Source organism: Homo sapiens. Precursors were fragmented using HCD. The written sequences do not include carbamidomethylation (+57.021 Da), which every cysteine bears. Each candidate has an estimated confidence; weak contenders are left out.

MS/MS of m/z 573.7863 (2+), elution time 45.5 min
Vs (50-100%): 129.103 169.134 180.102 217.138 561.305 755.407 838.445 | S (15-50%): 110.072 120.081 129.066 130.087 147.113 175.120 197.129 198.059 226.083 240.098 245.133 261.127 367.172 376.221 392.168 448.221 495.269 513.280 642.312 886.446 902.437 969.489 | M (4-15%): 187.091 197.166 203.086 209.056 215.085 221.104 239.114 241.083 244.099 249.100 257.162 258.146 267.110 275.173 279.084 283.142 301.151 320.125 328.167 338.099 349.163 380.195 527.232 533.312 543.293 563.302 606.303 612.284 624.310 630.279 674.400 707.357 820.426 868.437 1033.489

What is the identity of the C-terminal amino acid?
Residue: lysine (K).

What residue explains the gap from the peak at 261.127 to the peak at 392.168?
The two peaks differ by 131.041; this matches methionine (M), residue mass 131.040.

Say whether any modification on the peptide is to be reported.
Yes, the peptide bears oxidation on M2.

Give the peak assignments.
y1 +K 147.113; y2 +Q 275.173; y3 +T 376.221; y4 +H 513.280; y6 +LE 755.407; y7 +M 886.446; y8 +M[Oxidation] 1033.489; b2 +IM[Oxidation] 261.127; b3 +M 392.168; y1-H2O 129.103; y1-NH3 130.087; y2-H2O 257.162; y2-NH3 258.146; y4-H2O 495.269; y5-H2O 624.310; y7-H2O 868.437; y8-CH4SO 969.489; b2-CH4SO 197.129; b3-CH4SO 328.167; b6-CH4SO 707.357; internal-HTQ-H2O 349.163; internal-HTQ 367.172; internal-LEH 380.195; Imm-H 110.072

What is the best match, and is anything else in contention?
#1 IM[Oxidation]MLEHTQK | 98%